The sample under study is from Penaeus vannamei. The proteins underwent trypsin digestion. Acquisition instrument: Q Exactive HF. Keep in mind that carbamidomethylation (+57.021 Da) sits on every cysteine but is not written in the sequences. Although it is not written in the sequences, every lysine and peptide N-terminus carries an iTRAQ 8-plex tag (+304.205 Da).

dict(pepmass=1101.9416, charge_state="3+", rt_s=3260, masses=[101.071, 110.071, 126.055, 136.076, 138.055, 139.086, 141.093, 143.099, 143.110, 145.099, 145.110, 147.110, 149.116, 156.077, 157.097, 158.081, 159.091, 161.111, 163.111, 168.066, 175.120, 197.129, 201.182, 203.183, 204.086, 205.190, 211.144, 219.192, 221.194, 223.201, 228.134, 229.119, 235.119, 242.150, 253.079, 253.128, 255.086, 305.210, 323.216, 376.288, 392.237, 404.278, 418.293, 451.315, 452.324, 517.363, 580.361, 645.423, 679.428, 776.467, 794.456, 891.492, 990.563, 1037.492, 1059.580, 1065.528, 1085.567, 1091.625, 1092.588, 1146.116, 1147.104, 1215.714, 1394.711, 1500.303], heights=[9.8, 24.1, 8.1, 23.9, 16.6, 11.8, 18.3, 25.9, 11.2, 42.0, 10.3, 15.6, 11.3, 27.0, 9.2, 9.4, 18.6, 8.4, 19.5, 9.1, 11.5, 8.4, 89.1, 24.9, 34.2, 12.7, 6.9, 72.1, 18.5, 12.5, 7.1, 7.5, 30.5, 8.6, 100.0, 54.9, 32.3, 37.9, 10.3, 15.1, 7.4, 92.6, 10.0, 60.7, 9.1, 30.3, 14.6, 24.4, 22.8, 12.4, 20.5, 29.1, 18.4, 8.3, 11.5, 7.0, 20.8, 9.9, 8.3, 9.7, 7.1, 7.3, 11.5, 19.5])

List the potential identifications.
* VLQMDVTSTDQLEEALKDVEK: 0.99

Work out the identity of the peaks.
404.278 (b1), 451.315 (y1), 305.210 (cleaved tag), 517.363 (b2), 891.492 (b5), 645.423 (b3), 679.428 (y3), 794.456 (y4), 990.563 (b6), 376.288 (a1), 580.361 (y2), 776.467 (b4), 1394.711 (b10), 1091.625 (b7), 101.071 (imm(Q))

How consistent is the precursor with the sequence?
The error is -0.5 ppm relative to the theoretical m/z of 1101.9422.

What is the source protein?
3-hydroxybutyrate dehydrogenase (C7M84_009554, A0A423T701), residues 114 to 134.